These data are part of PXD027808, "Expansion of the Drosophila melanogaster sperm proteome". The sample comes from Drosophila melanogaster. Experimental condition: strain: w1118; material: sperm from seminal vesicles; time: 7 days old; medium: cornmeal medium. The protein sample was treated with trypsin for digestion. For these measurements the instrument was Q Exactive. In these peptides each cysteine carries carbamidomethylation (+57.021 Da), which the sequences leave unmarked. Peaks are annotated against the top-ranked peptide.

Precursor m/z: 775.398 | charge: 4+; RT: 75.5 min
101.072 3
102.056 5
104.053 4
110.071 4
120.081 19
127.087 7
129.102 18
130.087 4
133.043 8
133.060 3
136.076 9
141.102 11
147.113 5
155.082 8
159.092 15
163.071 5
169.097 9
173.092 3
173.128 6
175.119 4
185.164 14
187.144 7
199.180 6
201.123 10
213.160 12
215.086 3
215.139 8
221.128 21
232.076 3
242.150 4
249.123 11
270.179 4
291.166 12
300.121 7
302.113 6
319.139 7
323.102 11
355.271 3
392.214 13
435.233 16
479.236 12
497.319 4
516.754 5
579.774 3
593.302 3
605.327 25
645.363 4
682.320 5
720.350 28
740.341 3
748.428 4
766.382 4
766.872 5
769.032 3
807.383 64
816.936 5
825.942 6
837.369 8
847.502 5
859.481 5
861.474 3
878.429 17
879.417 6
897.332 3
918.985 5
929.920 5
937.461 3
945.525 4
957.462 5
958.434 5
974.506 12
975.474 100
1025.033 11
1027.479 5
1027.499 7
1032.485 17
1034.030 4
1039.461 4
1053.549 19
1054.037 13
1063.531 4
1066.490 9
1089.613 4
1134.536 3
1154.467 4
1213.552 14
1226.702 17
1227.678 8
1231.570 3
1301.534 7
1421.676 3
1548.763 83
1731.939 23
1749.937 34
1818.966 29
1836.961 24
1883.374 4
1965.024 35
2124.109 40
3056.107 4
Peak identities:
m/z 147.113: y1 +K
m/z 291.166: y3 +SG
m/z 392.214: y4 +T
m/z 605.327: y7 +GGV
m/z 720.350: y8 +D
m/z 807.383: y9 +S
m/z 878.429: y10 +A
m/z 975.474: y11 +P
m/z 1032.485: y12 +G
m/z 516.754: y12++
m/z 213.160: b2 +VL
m/z 270.179: b3 +G
m/z 748.428: b7
m/z 847.502: b8 +V
m/z 1089.613: b10 +LE
m/z 1226.702: b11 +H
m/z 825.942: b15++
m/z 1749.937: b16 +V
m/z 1836.961: b17 +S
m/z 918.985: b17++
m/z 1034.030: b19++ +ET
m/z 2124.109: b20 +G
m/z 129.102: y1-H2O
m/z 130.087: y1-NH3
m/z 957.462: y11-H2O
m/z 958.434: y11-NH3
m/z 479.236: y11-H2O++
m/z 766.872: y17-NH3++
m/z 879.417: y19-H2O++
m/z 816.936: b15-H2O++
m/z 1731.939: b16-H2O
m/z 1818.966: b17-H2O
m/z 974.506: b18-H2O++
m/z 1025.033: b19-H2O++
m/z 1053.549: b20-H2O++
m/z 185.164: a2
m/z 127.087: internal-GP-CO
m/z 141.102: internal-PA-CO
m/z 155.082: internal-GP
m/z 169.097: internal-PA
m/z 173.128: internal-TV-CO
m/z 201.123: internal-TV
m/z 102.056: immonium E
m/z 110.071: immonium H
Best match: VLGIIDHVLEHPPETVSETGPASDGGVTSGK
Confidence: 99%
Other possibilities: none
Elemental formula: C134H216N36O48
Monoisotopic mass: 3097.5568 Da
Share of listed intensity explained: 59%
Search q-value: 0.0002
Order taken from the database: V1-L2, I4-H7, L9-E10, P12-T15, E18-T19, G25-V27, S29-G30